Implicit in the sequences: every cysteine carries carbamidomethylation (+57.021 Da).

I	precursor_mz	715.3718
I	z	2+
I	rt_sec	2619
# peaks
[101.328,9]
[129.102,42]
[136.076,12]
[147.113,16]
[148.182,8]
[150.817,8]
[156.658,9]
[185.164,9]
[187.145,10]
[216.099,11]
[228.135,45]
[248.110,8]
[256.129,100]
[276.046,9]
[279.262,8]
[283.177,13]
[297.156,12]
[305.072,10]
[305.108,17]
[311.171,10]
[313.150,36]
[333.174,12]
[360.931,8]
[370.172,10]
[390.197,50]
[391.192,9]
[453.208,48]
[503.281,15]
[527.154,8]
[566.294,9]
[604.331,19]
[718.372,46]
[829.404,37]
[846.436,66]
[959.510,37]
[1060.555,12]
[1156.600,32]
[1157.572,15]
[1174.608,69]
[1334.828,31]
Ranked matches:
- (fo)-GAVGGTIQNTLGGEK | 90%
Mods: formylation on the N-terminus; Precursor error: +5.7 ppm; Backbone bonds with an ion: 11 of 14; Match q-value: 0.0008; Protein match: Uncharacterized protein (SMACR_04724, A0A8S8ZL00); Protein positions: 84-98
What each peak is: 147.113 = y1; 333.174 = y3; 390.197 = y4; 503.281 = y5; 604.331 = y6; 718.372 = y7; 846.436 = y8; 959.510 = y9; 1060.555 = y10; 1174.608 = y12; 256.129 = b3; 313.150 = b4; 370.172 = b5; 129.102 = y1-H2O; 829.404 = y8-NH3; 1156.600 = y12-H2O; 1157.572 = y12-NH3; 453.208 = b6-H2O; 566.294 = b7-H2O; 228.135 = a3; 216.099 = int NT

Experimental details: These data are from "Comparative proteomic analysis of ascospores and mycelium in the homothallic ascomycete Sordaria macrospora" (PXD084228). The sample was taken from Sordaria macrospora. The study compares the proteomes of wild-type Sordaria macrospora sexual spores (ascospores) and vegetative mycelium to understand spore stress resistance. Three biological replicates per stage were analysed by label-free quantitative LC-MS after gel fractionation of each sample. Sample details: genotype: wild type; medium: SWG medium. Protein cleavage by trypsin. Fragmentation was carried out by HCD, with Q Exactive HF as the instrument.